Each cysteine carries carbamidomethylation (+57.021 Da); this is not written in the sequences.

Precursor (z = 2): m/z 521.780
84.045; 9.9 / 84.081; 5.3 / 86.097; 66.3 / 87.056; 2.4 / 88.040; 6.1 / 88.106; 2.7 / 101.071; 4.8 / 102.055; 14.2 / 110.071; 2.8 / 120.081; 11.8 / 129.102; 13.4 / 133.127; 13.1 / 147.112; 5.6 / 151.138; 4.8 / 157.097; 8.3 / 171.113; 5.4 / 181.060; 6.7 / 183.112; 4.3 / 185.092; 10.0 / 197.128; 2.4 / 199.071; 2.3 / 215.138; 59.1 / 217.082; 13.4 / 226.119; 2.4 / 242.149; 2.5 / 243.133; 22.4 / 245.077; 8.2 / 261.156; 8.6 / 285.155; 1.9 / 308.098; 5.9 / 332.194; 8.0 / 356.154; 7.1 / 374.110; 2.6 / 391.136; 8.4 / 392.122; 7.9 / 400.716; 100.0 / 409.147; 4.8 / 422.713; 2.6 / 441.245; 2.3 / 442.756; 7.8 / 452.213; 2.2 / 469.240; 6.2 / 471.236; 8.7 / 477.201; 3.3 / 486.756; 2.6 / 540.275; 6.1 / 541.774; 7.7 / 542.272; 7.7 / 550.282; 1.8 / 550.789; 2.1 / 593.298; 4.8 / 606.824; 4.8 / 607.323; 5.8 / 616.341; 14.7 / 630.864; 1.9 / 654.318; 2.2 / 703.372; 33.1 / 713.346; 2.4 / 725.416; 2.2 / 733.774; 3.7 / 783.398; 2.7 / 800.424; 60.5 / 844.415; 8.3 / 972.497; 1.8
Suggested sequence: LEPSGNIANK (99%)
Elemental formula: C44H75N13O16; Bonds covered: 6 of 9; Protein: Filamin-A (FLNA, P21333); Protein positions: 391-400; Observed mass: 1041.545 Da; Order not fixed by the main ion series: L1-E2, G5-I7
Fragment ions:
84.045	E-18 immonium
84.081	K-17 immonium
86.097	L/I immonium
87.056	N immonium
102.055	E immonium
129.102	y1-18
147.112	y1
157.097	internal PS-28
185.092	internal PS
215.138	a2
243.133	b2
261.156	y2
285.155	internal GNI
332.194	y3
356.154	internal PSGN
400.716	y8^2
469.240	internal PSGNI
540.275	internal PSGNIA
616.341	y6
703.372	y7
783.398	y8-17
800.424	y8

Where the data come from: Sample organism: Homo sapiens. Dynamic SILAC proteomics measured protein degradation rates in quiescent human primary fibroblasts that were wild type, ATG5 knockout or ATG7 knockout. Cells were labeled with heavy arginine and lysine for 0 to 6 days to compare basal autophagic flux between genotypes. Recorded for this sample: strain: HCA2-hTert; material: primary fibroblasts; genotype: wild type; treatment: heavy SILAC labeling (13C6 Arg, 13C6 Lys); time: 4 days of labeling; medium: SILAC MEM with 15% dialyzed FBS; setting: confluent quiescent culture; fraction: 2. Fragment ions were generated by HCD.